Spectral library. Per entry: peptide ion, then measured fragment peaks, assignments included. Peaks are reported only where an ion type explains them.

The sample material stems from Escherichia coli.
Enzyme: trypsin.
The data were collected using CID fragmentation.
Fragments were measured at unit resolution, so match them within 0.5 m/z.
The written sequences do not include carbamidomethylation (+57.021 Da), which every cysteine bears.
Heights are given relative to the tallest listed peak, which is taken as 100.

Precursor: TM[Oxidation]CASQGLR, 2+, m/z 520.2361
(175.14, 4) [y1]
(249.08, 14) [b2]
(345.24, 16) [y3]
(409.11, 7) [b3]
(456.25, 5) [y4-NH3]
(462.10, 5) [b4-H2O]
(473.26, 7) [y4]
(480.17, 7) [b4]
(511.01, 30) [precursor-H2O++]
(560.28, 23) [y5]
(561.25, 6) [y5 iso1]
(631.35, 20) [y6]
(632.35, 5) [y6 iso1]
(695.25, 3) [b6]
(791.38, 100) [y7]
(792.38, 31) [y7 iso1]
(865.37, 5) [b8]
Match probability: 99%

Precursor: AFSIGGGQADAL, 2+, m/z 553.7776
(203.09, 9) [y2]
(219.12, 4) [b2]
(288.04, 4) [b3-H2O]
(300.13, 3) [y3-H2O]
(306.15, 11) [b3]
(318.15, 9) [y3]
(371.19, 7) [y4-H2O]
(389.20, 23) [y4]
(391.23, 6) [a4]
(401.19, 48) [b4-H2O]
(402.17, 11) [b4-H2O iso1]
(419.20, 31) [b4]
(420.19, 4) [b4 iso1]
(458.22, 6) [b5-H2O]
(476.24, 15) [b5]
(477.36, 3) [b5 iso1]
(515.25, 3) [b6-H2O]
(517.20, 12) [y5]
(518.29, 4) [y5 iso1]
(533.23, 12) [b6]
(534.27, 3) [b6 iso1]
(544.99, 100) [precursor-H2O++]
(574.28, 10) [y6]
(575.23, 3) [y6 iso1]
(590.28, 6) [b7]
(613.27, 5) [y7-H2O]
(631.25, 19) [y7]
(632.17, 4) [y7 iso1]
(670.32, 9) [y8-H2O]
(688.31, 96) [y8]
(689.30, 28) [y8 iso1]
(700.28, 4) [b8-H2O]
(718.29, 35) [b8]
(719.31, 11) [b8 iso1]
(789.36, 25) [b9]
(790.43, 9) [b9 iso1]
(801.42, 18) [y9]
(802.34, 6) [y9 iso1]
(888.51, 3) [y10]
(904.42, 35) [b10]
(905.42, 14) [b10 iso1]
(957.41, 5) [b11-H2O]
(975.42, 74) [b11]
(976.48, 28) [b11 iso1]
Match probability: 99%